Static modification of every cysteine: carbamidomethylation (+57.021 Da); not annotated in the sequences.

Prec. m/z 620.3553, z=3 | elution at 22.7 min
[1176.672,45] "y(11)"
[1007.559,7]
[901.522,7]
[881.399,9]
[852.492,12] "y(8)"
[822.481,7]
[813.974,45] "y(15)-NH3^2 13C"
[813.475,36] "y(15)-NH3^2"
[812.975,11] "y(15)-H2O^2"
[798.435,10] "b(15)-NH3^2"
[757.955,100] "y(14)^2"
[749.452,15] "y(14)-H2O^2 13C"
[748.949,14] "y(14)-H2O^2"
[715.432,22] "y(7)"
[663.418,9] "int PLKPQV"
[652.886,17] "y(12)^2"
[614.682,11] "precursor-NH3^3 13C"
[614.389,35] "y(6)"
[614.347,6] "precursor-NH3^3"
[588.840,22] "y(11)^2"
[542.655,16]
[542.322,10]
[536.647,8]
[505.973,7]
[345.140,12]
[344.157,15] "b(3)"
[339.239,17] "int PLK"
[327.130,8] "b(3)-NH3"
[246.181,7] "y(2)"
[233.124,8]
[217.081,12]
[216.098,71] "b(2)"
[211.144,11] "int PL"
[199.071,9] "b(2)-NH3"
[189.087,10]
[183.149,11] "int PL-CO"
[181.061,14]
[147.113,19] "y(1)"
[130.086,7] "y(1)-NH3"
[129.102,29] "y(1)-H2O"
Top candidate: SQQPLKPQVHTPVATVK with an M+1 precursor, probability 65%; or SQQ(+0.98)PLKPQVHTPVATVK, probability 20%
Protein match: SCY1-like protein 2 (SCYL2, Q6P3W7) | Residues: 698-714 | Observed mass: 1858.044 Da (M+1 peak)

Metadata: The analysed material came from Homo sapiens. Peptides were produced with trypsin as the protease. Dissociation method: HCD.